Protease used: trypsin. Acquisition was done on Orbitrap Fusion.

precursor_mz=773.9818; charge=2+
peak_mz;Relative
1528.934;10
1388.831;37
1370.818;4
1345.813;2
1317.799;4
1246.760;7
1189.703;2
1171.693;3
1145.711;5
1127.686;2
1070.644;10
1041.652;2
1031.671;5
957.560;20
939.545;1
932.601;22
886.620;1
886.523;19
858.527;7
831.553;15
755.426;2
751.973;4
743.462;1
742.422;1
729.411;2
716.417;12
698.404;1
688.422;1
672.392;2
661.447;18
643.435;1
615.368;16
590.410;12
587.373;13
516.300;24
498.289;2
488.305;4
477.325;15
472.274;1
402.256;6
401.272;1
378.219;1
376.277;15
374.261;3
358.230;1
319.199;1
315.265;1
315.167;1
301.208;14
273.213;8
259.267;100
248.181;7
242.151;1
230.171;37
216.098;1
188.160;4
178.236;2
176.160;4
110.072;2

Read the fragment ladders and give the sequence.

The neutral mass of the precursor (m/z 773.9818, 2+) is 1545.949 Da.

y series read C-terminus first; origin at water plus a proton (19.018):
y1 376.277: +357.259 = K(+229.16)
y2 477.325: +101.048 = T
y3 590.410: +113.085 = L/I
y4 661.447: +71.037 = A
y6 831.553: +170.106 = a gap consistent with A + V, or G + L/I
y7 932.601: +101.048 = T
y8 1031.671: +99.070 = V
y9 1145.711: +114.040 = N
y10 1246.760: +101.049 = T
What remains between the final y ion and the whole peptide (MH+)? 300.20 = A with the terminal +229.16

b ions in order from the N-terminus, measured from a proton (1.007):
b1 301.208: +300.201 = A with the terminal +229.16
b2 402.256: +101.048 = T
b3 516.300: +114.044 = N
b4 615.368: +99.068 = V
b5 716.417: +101.049 = T
b7 886.523: +170.106 = a gap consistent with A + V, or G + L/I
b8 957.560: +71.037 = A
b9 1070.644: +113.084 = L/I
b10 1171.693: +101.049 = T
Delta mass, final b ion to full peptide (MH+ minus water): 357.25 = K(+229.16)

Together the steps give [+229.1629]-ATNVT{170.106}ALTK[+229.1629], with each open stretch written as its mass. Leu and Ile weigh the same, so both are written L.

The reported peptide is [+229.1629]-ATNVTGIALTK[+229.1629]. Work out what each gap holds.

170.106: GI, 170.106 by calculation
The whole peptide comes to 1545.950 Da, against 1545.949 measured.

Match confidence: 0.99
Marked peaks:
ion	m/z
internal-TN	216.098
cleaved tag	230.171
internal-GIA	242.151
a1	273.213
b1	301.208
internal-TNV	315.167
a2	374.261
y1	376.277
b2	402.256
y2	477.325
a3	488.305
b3-H2O	498.289
b3	516.300
a4	587.373
y3	590.410
b4	615.368
y4-H2O	643.435
y4	661.447
a5	688.422
b5-H2O	698.404
b5	716.417
b6-H2O	755.426
y6	831.553
a7	858.527
b7	886.523
y7	932.601
b8-H2O	939.545
b8	957.560
y8	1031.671
b9	1070.644
y9	1145.711
b10	1171.693
y10	1246.760